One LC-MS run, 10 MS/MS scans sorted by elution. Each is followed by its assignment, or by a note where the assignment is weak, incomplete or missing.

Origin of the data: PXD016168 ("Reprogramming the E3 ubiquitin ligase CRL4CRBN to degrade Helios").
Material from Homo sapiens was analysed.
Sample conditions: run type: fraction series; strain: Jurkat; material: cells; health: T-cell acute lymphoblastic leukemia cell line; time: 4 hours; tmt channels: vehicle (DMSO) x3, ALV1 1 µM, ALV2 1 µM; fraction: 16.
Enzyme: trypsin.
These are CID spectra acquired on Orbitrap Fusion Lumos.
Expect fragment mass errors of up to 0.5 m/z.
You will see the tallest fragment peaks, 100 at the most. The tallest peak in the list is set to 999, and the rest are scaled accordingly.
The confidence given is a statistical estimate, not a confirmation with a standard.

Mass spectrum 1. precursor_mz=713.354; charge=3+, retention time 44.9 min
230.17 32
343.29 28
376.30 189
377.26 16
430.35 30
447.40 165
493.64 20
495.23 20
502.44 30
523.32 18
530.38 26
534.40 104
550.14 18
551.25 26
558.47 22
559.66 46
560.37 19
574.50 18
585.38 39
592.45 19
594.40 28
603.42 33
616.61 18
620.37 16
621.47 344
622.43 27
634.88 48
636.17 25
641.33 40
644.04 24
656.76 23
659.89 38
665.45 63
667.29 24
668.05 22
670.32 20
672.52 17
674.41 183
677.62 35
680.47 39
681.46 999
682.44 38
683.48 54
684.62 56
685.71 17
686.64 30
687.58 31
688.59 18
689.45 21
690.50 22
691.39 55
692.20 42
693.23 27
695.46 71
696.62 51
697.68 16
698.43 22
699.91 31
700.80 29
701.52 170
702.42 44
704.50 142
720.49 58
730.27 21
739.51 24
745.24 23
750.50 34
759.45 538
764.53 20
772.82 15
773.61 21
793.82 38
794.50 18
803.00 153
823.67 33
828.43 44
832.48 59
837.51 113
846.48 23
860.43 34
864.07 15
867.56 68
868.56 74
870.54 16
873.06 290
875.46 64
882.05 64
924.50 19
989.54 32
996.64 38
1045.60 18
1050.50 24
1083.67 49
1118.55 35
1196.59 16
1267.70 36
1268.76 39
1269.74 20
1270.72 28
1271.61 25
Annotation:
y1 +K(+229.16)	376.30
y2 +A	447.40
y3 +S	534.40
y4 +S	621.47
y5 +V	720.49
b1 +(+229.16)-L	343.29
b5	860.43
b6 +E	989.54
b7 +E	1118.55
b9^2+ +ND	674.41
b11^2+ +AV	759.45
b12^2+ +S	803.00
y2-NH3	430.35
y4-H2O	603.42
b13-H2O^2+	837.51
b14-H2O^2+	873.06
y1 M+1	377.26
y4 M+1	622.43
Suggested sequence: (+229.16)-LC(+57.02)N(+0.98)NQEENDAVSSAK(+229.16) - 35% / (+229.16)-LC(+57.02)NN(+0.98)QEENDAVSSAK(+229.16) - 35% / (+229.16)-LC(+57.02)NNQ(+0.98)EENDAVSSAK(+229.16) - 15%
Protein match: UPF0489 protein C5orf22 (C5orf22, Q49AR2); Organism: Homo sapiens; Neutral mass: 2137.040 Da

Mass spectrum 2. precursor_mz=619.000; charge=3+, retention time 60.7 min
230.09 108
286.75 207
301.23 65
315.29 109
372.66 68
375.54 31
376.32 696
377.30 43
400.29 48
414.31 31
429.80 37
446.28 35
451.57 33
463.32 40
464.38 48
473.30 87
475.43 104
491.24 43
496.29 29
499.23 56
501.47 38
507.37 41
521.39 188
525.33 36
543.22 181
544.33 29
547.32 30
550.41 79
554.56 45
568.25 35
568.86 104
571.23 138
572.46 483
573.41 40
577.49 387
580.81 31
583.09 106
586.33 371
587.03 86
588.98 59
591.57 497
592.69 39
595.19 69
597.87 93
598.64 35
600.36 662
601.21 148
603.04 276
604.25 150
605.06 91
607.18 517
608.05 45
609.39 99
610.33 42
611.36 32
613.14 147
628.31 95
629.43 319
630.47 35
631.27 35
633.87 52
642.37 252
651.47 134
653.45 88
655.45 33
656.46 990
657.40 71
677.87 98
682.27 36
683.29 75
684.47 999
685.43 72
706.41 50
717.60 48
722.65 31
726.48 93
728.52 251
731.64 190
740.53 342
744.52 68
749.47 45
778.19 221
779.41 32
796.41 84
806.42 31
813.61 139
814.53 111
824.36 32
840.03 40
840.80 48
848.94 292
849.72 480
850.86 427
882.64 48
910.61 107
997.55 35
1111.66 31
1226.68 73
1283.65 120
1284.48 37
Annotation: no assignments
Suggested sequence: not identified
Neutral mass: 1853.978 Da

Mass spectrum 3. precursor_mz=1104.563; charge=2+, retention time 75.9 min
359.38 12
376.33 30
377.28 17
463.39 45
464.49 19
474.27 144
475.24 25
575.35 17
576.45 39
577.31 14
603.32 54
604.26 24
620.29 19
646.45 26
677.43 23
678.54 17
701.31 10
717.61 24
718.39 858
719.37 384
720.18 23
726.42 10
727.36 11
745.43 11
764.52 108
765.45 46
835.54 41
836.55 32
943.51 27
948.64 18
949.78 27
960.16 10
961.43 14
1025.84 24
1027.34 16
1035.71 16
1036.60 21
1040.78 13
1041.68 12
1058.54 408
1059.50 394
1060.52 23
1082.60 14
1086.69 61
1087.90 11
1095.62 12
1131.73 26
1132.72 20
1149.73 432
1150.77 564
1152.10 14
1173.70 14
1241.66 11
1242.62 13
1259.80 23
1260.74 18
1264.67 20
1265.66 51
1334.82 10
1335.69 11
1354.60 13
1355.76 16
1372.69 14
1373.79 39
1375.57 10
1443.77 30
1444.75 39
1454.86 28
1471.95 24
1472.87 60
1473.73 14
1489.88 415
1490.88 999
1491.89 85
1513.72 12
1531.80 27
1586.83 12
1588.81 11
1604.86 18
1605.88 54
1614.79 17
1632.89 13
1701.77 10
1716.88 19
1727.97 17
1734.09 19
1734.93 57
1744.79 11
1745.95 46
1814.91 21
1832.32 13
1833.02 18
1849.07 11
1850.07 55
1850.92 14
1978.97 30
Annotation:
y1 +K(+229.16)	376.33
y2 +S	463.39
y3 +L	576.45
y4 +T	677.43
y5 +S	764.52
y6 +A	835.54
y10	1149.73
y11 +D	1264.67
y13 +PQ	1489.88
b2 +(+229.16)-ED	474.27
b3 +E	603.32
b4 +D	718.39
b6 +PQ	943.51
b7 +D	1058.54
b11	1372.69
b12 +A	1443.77
y10-H2O	1131.73
y13-H2O	1471.95
y13-NH3	1472.87
b16-NH3	1814.91
b2 M+1	475.24
y3 M+1	577.31
b3 M+1	604.26
b4 M+1	719.37
y5 M+1	765.45
y13-NH3 M+1	1473.73
Suggested sequence: (+229.16)-EDEDPQDGGSLASTLSK(+229.16) at M+1 - 98%
Protein match: G patch domain-containing protein 8 (GPATCH8, Q9UKJ3); Organism: Homo sapiens; Neutral mass: 2207.111 Da (M+1 peak); Order not fixed by the main ion series: E1-D2, P5-Q6, G8-L11

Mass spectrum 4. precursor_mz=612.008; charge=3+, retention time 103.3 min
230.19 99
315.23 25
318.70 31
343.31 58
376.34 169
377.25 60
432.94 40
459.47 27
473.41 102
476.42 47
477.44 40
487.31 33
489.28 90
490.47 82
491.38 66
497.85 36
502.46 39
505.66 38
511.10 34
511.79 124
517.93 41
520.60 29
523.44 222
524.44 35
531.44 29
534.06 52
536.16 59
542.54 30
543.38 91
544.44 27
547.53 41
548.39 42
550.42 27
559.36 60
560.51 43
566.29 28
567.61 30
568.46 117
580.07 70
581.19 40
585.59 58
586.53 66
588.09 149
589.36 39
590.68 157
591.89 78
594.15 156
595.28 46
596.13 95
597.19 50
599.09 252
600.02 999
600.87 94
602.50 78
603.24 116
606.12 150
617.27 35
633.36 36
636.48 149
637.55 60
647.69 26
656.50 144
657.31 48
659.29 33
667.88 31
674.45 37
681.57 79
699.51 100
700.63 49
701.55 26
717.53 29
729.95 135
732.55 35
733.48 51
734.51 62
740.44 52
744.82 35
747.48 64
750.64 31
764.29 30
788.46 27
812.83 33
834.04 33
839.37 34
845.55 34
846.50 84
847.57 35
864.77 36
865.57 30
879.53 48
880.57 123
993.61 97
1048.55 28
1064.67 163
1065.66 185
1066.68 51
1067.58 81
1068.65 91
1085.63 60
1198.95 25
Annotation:
y1 +K(+229.16)	376.34
y2 +M(+15.99)	523.44
y3 +I	636.48
y6 +Q(+0.98)DI	993.61
y10^2+	681.57
b2 +(+229.16)-EN	473.41
b5 +PGL	740.44
b8 +TQ(+0.98)D	1085.63
b8^2+	543.38
b9^2+ +I	600.02
b10^2+ +I	656.50
y4-NH3	732.55
y5-H2O	846.50
b8-H2O	1067.58
p-H2O^3+	606.12
y1 M+1	377.25
y2 M+1	524.44
y3 M+1	637.55
Suggested sequence: (+229.16)-ENPGLTQ(+0.98)DIIM(+15.99)K(+229.16) - 95%
Protein match: Programmed cell death protein 10 (PDCD10, Q9BUL8); Organism: Homo sapiens; Neutral mass: 1833.002 Da; Order not fixed by the main ion series: E1-N2, P3-L5, Q7-D8

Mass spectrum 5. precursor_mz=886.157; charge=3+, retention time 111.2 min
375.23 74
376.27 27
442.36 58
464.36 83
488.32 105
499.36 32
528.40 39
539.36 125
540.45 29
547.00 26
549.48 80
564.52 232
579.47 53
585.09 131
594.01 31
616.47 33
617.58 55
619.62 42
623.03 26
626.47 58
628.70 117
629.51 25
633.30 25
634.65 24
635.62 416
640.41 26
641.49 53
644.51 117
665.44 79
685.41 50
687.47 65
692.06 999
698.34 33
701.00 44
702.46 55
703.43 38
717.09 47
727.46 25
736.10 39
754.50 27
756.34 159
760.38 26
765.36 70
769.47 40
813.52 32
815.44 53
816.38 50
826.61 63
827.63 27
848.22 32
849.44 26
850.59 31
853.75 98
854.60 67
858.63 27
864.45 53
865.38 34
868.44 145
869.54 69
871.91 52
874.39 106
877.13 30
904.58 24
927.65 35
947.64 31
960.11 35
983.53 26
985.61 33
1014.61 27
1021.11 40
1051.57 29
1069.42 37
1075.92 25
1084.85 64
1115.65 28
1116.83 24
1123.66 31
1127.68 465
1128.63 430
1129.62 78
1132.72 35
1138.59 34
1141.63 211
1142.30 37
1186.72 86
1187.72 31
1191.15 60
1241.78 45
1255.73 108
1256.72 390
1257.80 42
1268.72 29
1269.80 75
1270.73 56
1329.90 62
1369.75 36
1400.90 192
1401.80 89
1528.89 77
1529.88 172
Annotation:
y3 +VTR	375.23
y4 +I	488.32
y5 +Q	616.47
y6 +A	687.47
y7 +Q	815.44
y10 +PSQ	1127.68
y10^2+	564.52
y11 +Q(+0.98)	1256.72
y11^2+	628.70
y12 +I	1369.75
y12^2+	685.41
y13^2+ +T	736.10
b3 +(+229.16)-GLQ	528.40
b4 +L	641.49
b6 +GQ	826.61
b7 +T	927.65
b7^2+	464.36
b8 +S	1014.61
b9 +T	1115.65
b10 +A	1186.72
b11^2+ +T	644.51
b12 +I	1400.90
b12^2+	701.00
b13 +Q(+0.98)	1529.88
b17^2+	985.61
b18^2+ +A	1021.11
b20^2+ +QI	1141.63
b21^2+ +V	1191.15
b11-H2O^2+	635.62
b12-H2O^2+	692.06
b13-H2O^2+	756.34
y3 M+1	376.27
b6 M+1	827.63
b9 M+1	1116.83
b10 M+1	1187.72
y11 M+1	1257.80
b12 M+1	1401.80
Suggested sequence: (+229.16)-GLQLGQTSTATIQ(+0.98)PSQQAQIVTR - 60% / (+229.16)-GLQLGQTSTATIQPSQ(+0.98)QAQIVTR - 20% / (+229.16)-GLQLGQTSTATIQPSQQ(+0.98)AQIVTR - 15%
Protein match: TOX high mobility group box family member 4 (TOX4, O94842); Organism: Homo sapiens; Neutral mass: 2655.449 Da

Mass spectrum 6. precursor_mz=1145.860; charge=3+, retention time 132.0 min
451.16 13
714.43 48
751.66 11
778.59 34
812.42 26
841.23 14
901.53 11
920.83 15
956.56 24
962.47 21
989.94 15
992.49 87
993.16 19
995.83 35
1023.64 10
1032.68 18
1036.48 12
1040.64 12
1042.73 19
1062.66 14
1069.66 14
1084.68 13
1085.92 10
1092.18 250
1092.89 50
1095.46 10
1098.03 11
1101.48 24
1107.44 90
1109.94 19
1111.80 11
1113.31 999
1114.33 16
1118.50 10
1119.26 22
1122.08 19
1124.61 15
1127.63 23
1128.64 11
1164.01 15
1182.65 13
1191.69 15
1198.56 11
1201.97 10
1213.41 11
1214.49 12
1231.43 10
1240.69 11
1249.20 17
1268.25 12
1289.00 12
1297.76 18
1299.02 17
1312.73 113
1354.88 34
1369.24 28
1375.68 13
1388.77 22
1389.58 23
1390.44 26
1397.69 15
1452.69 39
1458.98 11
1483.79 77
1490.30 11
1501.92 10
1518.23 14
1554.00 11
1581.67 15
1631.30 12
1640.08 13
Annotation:
y8	812.42
y11 +SLD	1127.63
y15	1452.69
b7	956.56
b17^2+	992.49
b24^2+	1312.73
b25^2+ +L	1369.24
y8-H3PO4	714.43
y15-H3PO4	1354.88
b26-H2O^2+	1388.77
p-H3PO4^3+	1113.31
y11 M+1	1128.64
Suggested sequence: (+229.16)-LQAALDDEEAGGRPAMEPGNGSLDLGGDS(+79.97)AGR - 95%
Protein match: Heterogeneous nuclear ribonucleoprotein U (HNRNPU, Q00839); Organism: Homo sapiens; Neutral mass: 3434.558 Da; Order not fixed by the main ion series: L1-D7, E8-E17, P18-G21, S22-D24, G26-R32

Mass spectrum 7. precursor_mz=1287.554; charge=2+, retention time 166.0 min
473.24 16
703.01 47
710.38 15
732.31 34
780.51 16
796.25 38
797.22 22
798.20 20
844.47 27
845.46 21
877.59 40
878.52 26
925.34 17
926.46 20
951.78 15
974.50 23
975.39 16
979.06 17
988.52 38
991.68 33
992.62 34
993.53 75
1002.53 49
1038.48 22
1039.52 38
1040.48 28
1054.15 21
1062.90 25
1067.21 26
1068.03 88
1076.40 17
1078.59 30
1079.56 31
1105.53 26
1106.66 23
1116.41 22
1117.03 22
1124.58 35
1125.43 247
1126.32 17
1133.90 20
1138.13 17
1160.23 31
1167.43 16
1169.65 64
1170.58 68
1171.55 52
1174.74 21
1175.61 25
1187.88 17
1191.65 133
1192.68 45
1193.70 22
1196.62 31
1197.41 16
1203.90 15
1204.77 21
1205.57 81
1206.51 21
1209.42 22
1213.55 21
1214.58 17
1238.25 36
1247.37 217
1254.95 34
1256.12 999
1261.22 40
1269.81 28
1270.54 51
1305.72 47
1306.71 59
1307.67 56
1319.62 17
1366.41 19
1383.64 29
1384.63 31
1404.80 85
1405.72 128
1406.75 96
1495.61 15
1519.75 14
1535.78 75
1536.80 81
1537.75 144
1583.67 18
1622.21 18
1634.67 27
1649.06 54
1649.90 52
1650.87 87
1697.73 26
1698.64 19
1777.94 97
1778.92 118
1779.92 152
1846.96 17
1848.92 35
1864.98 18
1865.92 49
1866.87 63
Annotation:
y6	796.25
y7 +E	925.34
y8 +L	1038.48
b6	877.59
b7 +N	991.68
b8 +S	1078.59
b9 +L	1191.65
b10 +N	1305.72
b11 +V	1404.80
b12 +M	1535.78
b14 +LE	1777.94
b15 +S	1864.98
b7-NH3	974.50
b9-NH3	1174.74
b15-H2O	1846.96
y6 M+1	797.22
b6 M+1	878.52
b7-NH3 M+1	975.39
b9 M+1	1192.68
b12 M+1	1536.80
b14 M+1	1778.92
Suggested sequence: (+229.16)-GWSTSENSLNVMLESHMDC(+57.02)M(+15.99) at M+1 - 70% / (+229.16)-GWSTSENSLNVMLESHM(+15.99)DC(+57.02)M at M+1 - 15% / other - 15%
Protein match: Histone chaperone ASF1A (ASF1A, Q9Y294); Organism: Homo sapiens; Neutral mass: 2573.093 Da (M+1 peak)

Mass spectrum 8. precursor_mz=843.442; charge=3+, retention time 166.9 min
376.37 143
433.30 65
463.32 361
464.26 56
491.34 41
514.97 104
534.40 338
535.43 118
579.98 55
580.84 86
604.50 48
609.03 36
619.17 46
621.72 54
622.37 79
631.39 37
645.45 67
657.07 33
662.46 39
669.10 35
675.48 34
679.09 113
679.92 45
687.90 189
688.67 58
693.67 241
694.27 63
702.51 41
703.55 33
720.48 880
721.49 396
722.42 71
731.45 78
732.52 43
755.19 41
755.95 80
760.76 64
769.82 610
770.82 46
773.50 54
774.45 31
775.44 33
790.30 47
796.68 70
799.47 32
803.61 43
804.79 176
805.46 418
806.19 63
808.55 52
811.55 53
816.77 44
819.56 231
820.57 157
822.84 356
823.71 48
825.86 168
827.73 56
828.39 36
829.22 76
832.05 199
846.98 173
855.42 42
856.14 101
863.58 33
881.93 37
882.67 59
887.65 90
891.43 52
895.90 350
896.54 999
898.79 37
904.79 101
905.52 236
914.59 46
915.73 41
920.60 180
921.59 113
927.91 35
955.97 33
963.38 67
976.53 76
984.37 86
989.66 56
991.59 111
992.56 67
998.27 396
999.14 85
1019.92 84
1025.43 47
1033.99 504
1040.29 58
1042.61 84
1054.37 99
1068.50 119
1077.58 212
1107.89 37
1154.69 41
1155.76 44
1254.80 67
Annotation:
y1 +K(+229.16)	376.37
y2 +S	463.32
y3 +A	534.40
y4 +W	720.48
y5 +V	819.56
y6 +T	920.60
y7 +A	991.59
y8 +Y	1154.69
y16^2+	1019.92
b4	662.46
b5 +H	799.47
b6 +N(+0.98)	914.59
b7^2+ +N	514.97
b10^2+ +MTN	687.90
b11^2+ +Y	769.82
b12^2+ +A	804.79
b13^2+ +T	855.42
b15^2+ +VW	998.27
b16^2+ +A	1033.99
y4-H2O	702.51
b10-H2O^2+	679.09
b14-H2O^2+	895.90
y2 M+1	464.26
y3 M+1	535.43
y4 M+1	721.49
y5 M+1	820.57
y6 M+1	921.59
y7 M+1	992.56
Suggested sequence: (+229.16)-LFTAHN(+0.98)NMTNYATVWASK(+229.16) - 60% / (+229.16)-LFTAHNN(+0.98)MTNYATVWASK(+229.16) - 25% / (+229.16)-LFTAHNNMTN(+0.98)YATVWASK(+229.16) - 10%
Protein match: ATP-dependent RNA helicase A (DHX9, Q08211); Organism: Homo sapiens; Neutral mass: 2527.304 Da

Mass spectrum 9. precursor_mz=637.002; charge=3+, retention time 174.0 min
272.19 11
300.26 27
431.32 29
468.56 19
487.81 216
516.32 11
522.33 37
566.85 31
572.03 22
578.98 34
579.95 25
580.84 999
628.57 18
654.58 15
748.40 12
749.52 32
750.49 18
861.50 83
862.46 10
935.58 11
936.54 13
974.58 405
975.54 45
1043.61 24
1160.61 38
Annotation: no assignments
Suggested sequence: unassigned
Neutral mass: 1907.984 Da

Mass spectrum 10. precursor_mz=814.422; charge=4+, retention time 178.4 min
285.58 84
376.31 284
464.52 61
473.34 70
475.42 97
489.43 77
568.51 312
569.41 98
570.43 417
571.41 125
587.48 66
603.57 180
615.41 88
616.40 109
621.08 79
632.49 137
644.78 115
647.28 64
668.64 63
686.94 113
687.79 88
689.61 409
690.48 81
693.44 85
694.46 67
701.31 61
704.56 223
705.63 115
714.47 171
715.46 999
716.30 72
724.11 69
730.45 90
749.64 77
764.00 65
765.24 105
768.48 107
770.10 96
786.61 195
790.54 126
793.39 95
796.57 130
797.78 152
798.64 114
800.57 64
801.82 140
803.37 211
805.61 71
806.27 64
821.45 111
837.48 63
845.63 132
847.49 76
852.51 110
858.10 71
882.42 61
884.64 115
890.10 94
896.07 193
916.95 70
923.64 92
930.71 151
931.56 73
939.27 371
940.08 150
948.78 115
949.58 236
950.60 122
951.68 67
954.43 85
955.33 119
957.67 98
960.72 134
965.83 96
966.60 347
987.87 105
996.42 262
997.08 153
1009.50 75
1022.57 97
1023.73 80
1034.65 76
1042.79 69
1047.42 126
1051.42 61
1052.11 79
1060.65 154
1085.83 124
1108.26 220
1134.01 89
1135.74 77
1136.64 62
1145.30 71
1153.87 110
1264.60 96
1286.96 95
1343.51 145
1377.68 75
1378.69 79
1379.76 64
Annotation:
y1 +K(+229.16)	376.31
y2 +L	489.43
y3 +N	603.57
y4 +T	704.56
y7 +GNF	1022.57
y15^2+	939.27
y16^2+ +N	996.42
b4	693.44
b5 +Q	821.45
b6 +Q	949.58
b9 +WQN	1377.68
b9^2+	689.61
b15^2+	1009.50
b18^2+ +TIG	1145.30
y8^2+ or b7^2+	568.51
y6 or b14^2+	965.83
y4 M+1	705.63
b6 M+1	950.60
y7 M+1	1023.73
b9 M+1	1378.69
Suggested sequence: (+229.16)-TSFQQQWQNPNENVSTIGNFTNLK(+229.16) at M+1 - 60% / (+229.16)-TSFQQQWQN(+0.98)PNENVSTIGNFTNLK(+229.16) - 10% / (+229.16)-TSFQQQ(+0.98)WQNPNENVSTIGNFTNLK(+229.16) - 5% / (+229.16)-TSFQQQWQNPN(+0.98)ENVSTIGNFTNLK(+229.16) - 5% / other - 20%
Protein match: Retroelement silencing factor 1 (RESF1, Q9HCM1); Organism: Homo sapiens; Neutral mass: 3253.659 Da (M+1 peak)